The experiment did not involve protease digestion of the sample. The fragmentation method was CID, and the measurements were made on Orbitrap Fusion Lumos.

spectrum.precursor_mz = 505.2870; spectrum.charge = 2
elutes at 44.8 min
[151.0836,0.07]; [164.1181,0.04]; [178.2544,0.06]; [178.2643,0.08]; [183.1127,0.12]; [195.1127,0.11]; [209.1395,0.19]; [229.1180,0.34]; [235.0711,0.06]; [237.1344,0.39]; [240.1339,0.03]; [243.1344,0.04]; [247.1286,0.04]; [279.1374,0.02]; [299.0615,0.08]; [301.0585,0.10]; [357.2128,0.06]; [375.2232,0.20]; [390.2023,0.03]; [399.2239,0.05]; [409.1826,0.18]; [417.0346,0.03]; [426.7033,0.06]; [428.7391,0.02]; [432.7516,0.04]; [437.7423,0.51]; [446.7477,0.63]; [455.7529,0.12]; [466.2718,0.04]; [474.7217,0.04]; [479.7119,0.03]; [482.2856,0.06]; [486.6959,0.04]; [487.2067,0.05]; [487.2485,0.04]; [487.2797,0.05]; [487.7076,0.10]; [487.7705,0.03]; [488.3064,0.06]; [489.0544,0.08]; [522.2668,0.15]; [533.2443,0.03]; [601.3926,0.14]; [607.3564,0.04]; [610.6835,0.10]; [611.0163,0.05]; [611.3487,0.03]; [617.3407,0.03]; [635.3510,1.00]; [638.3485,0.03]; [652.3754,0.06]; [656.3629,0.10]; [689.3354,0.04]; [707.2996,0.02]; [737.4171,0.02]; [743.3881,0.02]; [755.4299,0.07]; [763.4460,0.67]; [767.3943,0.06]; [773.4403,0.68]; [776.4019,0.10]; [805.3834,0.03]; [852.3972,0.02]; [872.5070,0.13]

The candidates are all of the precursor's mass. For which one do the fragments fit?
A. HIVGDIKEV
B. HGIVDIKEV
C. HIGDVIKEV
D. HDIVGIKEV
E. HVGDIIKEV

HVGDIIKEV, option E. Matched fragment ions of the b and y series: 8 for A, 8 for B, 8 for C, 8 for D and 12 for E.

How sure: 0.99
Matched peaks:
635.3510,b6
773.4403,y7
763.4460,b7
446.7477,b8^2+
437.7423,b8-18^2+
237.1344,b2
229.1180,y2-18
375.2232,y3
209.1395,a2
409.1826,b4
522.2668,b5
601.3926,y5
872.5070,y8
755.4299,y7-18
488.3064,y4
357.2128,y3-18
399.2239,GDII internal
607.3564,a6
247.1286,y2
617.3407,b6-18